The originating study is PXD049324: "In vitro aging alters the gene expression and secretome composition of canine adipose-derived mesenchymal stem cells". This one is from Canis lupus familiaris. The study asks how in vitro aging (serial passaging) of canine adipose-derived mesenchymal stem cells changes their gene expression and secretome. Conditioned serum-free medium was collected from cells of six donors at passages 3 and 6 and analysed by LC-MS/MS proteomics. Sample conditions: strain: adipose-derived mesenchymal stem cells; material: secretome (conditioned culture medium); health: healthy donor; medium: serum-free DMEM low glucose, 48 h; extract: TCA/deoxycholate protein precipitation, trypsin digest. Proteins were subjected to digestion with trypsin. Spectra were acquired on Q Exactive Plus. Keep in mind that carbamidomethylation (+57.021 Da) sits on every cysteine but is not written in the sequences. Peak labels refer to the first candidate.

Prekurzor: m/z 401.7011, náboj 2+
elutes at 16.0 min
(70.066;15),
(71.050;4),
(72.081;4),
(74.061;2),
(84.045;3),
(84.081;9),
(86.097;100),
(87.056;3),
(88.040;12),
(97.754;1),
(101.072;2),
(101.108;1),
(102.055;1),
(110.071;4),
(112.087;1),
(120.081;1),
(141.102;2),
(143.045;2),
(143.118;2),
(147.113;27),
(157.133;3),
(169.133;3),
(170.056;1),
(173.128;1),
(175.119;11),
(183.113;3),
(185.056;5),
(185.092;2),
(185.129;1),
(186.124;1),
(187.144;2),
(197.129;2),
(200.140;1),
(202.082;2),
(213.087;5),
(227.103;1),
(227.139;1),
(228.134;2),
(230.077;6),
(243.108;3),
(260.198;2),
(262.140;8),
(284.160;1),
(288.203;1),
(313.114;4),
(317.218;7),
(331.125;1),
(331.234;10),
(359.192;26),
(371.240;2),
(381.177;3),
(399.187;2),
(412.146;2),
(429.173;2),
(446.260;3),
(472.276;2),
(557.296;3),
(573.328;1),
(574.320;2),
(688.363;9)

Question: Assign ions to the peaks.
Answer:
m/z 147.113: y1
m/z 262.140: y2
m/z 359.192: y3
m/z 472.276: y4
m/z 573.328: y5
m/z 230.077: b2
m/z 331.125: b3
m/z 313.114: b3-H2O
m/z 88.040: a1
m/z 202.082: a2
m/z 185.092: int. PD-CO
m/z 213.087: int. PD
m/z 70.066: Imm-P
m/z 74.061: Imm-T
m/z 84.081: Imm-K-NH3
m/z 86.097: Imm-L/I
m/z 87.056: Imm-N
m/z 101.108: Imm-K

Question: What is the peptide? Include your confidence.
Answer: DNTIPDK
Match confidence: highly likely, 95%

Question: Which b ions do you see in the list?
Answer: b2 and b3.

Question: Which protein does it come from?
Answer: Milk fat globule EGF and factor V/VIII domain containing (A0A8C0PTI4), residues 268 to 274 (other genes whose proteins hold it: 3).

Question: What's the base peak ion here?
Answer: At m/z 86.097: Imm-L/I, corresponding to the immonium ion of leucine or isoleucine.